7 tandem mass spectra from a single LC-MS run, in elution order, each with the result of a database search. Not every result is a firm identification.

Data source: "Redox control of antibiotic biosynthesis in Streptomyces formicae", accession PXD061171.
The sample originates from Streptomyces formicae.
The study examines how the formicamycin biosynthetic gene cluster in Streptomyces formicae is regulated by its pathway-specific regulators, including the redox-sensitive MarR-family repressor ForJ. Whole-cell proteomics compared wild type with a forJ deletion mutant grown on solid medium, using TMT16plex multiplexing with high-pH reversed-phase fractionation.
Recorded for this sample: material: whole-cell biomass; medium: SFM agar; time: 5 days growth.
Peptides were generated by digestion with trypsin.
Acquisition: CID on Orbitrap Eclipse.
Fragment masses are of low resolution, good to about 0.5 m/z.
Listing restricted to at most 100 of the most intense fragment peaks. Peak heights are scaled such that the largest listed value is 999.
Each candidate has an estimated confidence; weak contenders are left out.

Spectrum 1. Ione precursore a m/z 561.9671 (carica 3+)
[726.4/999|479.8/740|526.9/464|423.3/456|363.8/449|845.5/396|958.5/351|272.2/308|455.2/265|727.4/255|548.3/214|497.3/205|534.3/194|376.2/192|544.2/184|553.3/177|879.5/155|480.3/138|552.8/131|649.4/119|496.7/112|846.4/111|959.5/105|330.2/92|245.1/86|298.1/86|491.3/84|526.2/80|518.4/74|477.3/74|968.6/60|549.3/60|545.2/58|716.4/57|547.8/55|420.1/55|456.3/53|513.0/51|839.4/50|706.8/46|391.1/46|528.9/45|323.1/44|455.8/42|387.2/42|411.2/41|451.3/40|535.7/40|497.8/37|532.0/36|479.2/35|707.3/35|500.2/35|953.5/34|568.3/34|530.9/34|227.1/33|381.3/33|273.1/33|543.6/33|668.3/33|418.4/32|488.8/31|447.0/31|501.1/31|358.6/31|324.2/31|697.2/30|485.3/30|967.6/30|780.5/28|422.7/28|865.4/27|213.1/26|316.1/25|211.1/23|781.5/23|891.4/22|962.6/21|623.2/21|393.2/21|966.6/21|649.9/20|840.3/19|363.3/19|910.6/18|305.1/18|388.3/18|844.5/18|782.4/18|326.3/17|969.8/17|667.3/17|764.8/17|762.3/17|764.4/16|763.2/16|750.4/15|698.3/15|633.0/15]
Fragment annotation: 272.2 is y2; 363.8 is y6^2; 387.2 is y3; 423.3 is b6^2; 477.3 is b2; 479.8 is b7^2; 500.2 is y4; 548.3 is b3; 549.3 is b3 M+1; 649.4 is b10^2; 716.4 is b5; 726.4 is y6; 727.4 is y6 M+1; 839.4 is y7; 840.3 is y7 M+1; 845.5 is b6; 846.4 is b6 M+1; 958.5 is b7; 959.5 is b7 M+1; 968.6 is y8
Likeliest peptide: [TMTpro]-N[Deamidated]GAPAELPEIDPR [98%]

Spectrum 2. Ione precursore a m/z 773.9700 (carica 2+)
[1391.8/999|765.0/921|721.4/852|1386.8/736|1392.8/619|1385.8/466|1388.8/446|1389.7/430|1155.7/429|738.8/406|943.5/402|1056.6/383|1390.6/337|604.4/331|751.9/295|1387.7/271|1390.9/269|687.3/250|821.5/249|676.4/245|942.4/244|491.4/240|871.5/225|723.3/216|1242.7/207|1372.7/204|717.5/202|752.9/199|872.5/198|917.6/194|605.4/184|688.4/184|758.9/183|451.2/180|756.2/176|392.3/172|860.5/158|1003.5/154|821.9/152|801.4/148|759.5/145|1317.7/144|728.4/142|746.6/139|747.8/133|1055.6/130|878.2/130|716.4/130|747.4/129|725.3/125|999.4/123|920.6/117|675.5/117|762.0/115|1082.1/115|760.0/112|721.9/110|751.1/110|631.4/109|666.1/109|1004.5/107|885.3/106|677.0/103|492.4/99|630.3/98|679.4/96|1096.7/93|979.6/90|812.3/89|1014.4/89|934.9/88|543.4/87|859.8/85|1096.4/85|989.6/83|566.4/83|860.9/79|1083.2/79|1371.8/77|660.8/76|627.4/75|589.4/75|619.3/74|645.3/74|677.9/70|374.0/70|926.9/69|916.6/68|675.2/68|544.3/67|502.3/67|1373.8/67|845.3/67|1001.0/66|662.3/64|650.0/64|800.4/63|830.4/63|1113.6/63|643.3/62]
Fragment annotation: 392.3 is b1; 491.4 is b2; 492.4 is b2 M+1; 543.4 is y5; 604.4 is b3; 630.3 is y6; 675.5 is b4; 687.3 is y7; 728.4 is b5-H2O; 746.6 is b5; 800.4 is y8; 871.5 is y9; 916.6 is b7; 942.4 is y10; 1055.6 is y11; 1371.8 is b12
Likeliest peptide: [TMTpro]-SVLAALGSPTAVR picked at isotope +1 [90%]

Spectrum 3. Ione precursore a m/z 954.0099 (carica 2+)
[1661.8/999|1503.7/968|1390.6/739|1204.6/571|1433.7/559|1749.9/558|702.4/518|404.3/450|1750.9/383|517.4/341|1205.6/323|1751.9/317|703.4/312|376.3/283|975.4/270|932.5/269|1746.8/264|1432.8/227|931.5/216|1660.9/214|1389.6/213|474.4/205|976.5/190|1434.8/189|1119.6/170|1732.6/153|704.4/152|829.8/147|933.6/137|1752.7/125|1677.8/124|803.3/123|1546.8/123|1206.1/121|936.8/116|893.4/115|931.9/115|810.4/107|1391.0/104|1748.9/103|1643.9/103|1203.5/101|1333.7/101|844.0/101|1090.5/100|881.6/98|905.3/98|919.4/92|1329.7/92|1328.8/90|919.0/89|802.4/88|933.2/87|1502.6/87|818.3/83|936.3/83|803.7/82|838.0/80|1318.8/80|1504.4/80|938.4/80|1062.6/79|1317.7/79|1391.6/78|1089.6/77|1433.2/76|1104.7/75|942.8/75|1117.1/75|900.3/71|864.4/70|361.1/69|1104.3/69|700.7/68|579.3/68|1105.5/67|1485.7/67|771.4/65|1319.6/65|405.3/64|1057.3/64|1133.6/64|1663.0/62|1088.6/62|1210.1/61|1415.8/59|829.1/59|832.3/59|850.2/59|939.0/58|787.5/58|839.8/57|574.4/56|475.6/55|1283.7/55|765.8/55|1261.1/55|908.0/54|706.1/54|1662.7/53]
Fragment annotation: 361.1 is y3; 376.3 is a1; 404.3 is b1; 405.3 is b1 M+1; 474.4 is y4; 517.4 is b2; 574.4 is b3; 702.4 is y6; 802.4 is b5; 931.5 is b6; 975.4 is y9; 976.5 is y9 M+1; 1089.6 is b8; 1203.5 is y11; 1204.6 is b9; 1205.6 is b9 M+1; 1317.7 is b10; 1318.8 is b10 M+1; 1389.6 is y13; 1432.8 is b11; 1485.7 is y14-NH3; 1502.6 is y14; 1660.9 is b13
Likeliest peptide: [TMTpro]-VLGEVEGTDIDLDAR picked at isotope +1 [99%]

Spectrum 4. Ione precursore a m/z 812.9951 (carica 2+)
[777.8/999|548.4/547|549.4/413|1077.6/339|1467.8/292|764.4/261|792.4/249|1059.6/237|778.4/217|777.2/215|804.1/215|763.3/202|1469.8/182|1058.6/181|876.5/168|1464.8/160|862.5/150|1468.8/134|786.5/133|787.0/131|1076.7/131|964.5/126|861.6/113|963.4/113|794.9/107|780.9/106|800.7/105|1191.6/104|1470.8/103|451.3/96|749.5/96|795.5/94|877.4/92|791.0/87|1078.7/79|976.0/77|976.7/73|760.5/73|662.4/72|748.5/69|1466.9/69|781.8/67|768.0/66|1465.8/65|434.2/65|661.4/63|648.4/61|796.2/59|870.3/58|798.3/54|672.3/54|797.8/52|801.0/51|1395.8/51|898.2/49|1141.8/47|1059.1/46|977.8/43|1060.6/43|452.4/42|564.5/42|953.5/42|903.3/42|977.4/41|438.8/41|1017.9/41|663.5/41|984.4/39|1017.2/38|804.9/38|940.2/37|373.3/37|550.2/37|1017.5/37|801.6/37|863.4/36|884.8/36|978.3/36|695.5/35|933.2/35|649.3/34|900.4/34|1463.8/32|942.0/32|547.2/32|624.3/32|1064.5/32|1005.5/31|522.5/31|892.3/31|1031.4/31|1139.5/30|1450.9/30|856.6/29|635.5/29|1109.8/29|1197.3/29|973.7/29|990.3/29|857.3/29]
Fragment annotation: 451.3 is y1; 548.4 is y2; 648.4 is b3; 661.4 is y3; 748.5 is y4; 763.3 is b4; 861.6 is y5; 876.5 is b5; 877.4 is b5 M+1; 963.4 is b6; 976.7 is y6; 1058.6 is b7-H2O; 1076.7 is b7; 1077.6 is y7; 1078.7 is y7 M+1
Likeliest peptide: [TMTpro]-ELTDLSLPK[TMTpro] picked at isotope +1 [99%]

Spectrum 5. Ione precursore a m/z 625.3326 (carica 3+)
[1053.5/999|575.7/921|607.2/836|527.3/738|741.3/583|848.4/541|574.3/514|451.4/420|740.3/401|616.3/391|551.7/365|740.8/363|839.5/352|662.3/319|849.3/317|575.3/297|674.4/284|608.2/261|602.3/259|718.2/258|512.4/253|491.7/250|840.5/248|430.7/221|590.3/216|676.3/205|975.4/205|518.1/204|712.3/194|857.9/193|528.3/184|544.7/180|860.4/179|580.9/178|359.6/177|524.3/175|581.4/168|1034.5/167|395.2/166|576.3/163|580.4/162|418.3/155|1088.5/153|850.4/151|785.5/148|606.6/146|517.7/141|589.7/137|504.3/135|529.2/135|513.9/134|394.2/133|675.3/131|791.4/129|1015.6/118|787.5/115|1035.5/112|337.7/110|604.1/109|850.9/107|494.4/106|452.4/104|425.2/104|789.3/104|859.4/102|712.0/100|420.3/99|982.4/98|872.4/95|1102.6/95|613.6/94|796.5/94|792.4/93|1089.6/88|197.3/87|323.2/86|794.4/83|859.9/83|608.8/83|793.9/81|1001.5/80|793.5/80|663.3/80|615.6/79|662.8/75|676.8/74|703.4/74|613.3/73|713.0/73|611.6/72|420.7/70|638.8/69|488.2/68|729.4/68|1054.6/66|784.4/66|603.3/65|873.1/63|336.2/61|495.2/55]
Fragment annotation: 418.3 is b1; 420.3 is y7^2; 425.2 is y3; 495.2 is y4-NH3; 512.4 is y4; 517.7 is b6^2; 606.6 is y10^2; 662.3 is b3; 740.3 is y6; 784.4 is b11-H2O^2; 791.4 is b4; 839.5 is y7; 848.4 is b5; 849.3 is b5 M+1; 1034.5 is b6; 1035.5 is b6 M+1
Likeliest peptide: [TMTpro]-IEDEGWVDLSHIR picked at isotope +1 [99%]

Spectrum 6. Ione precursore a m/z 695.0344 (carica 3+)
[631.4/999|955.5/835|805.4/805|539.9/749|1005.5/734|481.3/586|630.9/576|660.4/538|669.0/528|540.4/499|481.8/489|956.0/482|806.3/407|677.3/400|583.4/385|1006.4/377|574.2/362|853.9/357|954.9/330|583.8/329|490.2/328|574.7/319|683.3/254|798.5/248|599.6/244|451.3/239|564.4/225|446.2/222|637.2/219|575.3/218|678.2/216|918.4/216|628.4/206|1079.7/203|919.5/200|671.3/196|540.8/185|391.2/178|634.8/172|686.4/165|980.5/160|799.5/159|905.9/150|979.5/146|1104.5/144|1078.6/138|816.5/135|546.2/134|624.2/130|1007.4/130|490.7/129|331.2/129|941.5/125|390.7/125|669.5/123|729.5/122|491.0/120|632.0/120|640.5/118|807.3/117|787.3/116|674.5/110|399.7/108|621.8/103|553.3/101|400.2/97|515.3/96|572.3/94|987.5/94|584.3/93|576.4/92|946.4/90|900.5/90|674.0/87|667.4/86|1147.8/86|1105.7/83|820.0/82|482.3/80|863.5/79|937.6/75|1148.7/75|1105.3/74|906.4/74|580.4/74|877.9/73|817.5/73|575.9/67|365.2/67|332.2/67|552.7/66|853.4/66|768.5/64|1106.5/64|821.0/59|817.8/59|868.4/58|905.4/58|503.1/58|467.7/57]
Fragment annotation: 331.2 is y3; 446.2 is y4; 515.3 is b2; 552.7 is y10^2; 583.4 is b8^2; 628.4 is b3; 630.9 is b9-H2O^2; 729.5 is b4; 787.3 is y7-H2O; 798.5 is b5-H2O; 799.5 is b5-H2O M+1; 805.4 is y7; 806.3 is y7 M+1; 816.5 is b5; 817.5 is b5 M+1; 905.4 is b14^2; 918.4 is y8; 955.5 is b15^2; 979.5 is b6; 1005.5 is y9; 1006.4 is y9 M+1; 1078.6 is b7; 1104.5 is y10
Likeliest peptide: [TMTpro]-PLITSYVSLDDEDGVR [99%]

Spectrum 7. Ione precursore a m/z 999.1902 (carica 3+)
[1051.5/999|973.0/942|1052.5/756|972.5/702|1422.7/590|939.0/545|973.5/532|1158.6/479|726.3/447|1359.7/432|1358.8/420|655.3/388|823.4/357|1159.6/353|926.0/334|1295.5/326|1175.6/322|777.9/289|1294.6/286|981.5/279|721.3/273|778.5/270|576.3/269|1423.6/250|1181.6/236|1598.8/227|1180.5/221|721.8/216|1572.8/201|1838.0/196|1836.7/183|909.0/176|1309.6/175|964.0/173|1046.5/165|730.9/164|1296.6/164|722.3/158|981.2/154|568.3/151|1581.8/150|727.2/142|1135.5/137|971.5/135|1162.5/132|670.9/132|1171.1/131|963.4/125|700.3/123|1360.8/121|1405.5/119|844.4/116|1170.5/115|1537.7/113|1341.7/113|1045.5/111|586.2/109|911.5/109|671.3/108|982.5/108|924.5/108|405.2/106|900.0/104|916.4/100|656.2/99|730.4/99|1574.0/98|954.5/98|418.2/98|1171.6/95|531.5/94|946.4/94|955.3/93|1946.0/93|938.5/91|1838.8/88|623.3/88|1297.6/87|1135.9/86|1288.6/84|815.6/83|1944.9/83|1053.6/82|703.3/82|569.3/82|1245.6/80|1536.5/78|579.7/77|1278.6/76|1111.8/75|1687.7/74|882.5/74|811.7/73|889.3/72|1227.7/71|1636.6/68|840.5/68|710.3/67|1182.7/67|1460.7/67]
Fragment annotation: 405.2 is y3; 418.2 is b1; 531.5 is b2; 568.3 is y4; 655.3 is y5; 656.2 is y5 M+1; 726.3 is y6; 727.2 is y6 M+1; 777.9 is b12-H2O^2; 815.6 is b5; 954.5 is y8; 973.0 is b15^2; 1045.5 is b7; 1051.5 is y9; 1052.5 is y9 M+1; 1158.6 is b8; 1159.6 is b8 M+1; 1162.5 is y10-H2O; 1170.5 is b19^2; 1175.6 is y21^2; 1180.5 is y10; 1227.7 is b9-H2O; 1245.6 is b9; 1294.6 is y11; 1295.5 is b21^2; 1341.7 is b10-NH3; 1358.8 is b10; 1422.7 is y12; 1423.6 is y12 M+1; 1572.8 is b12; 1574.0 is b12 M+1; 1636.6 is y14
Likeliest peptide: [TMTpro]-LLNGLDDISITLQNEPDIASYETR picked at isotope +1 [35%]; else [TMTpro]-LLNGLDDISITLQN[Deamidated]EPDIASYETR [30%]; else [TMTpro]-LLN[Deamidated]GLDDISITLQNEPDIASYETR [10%]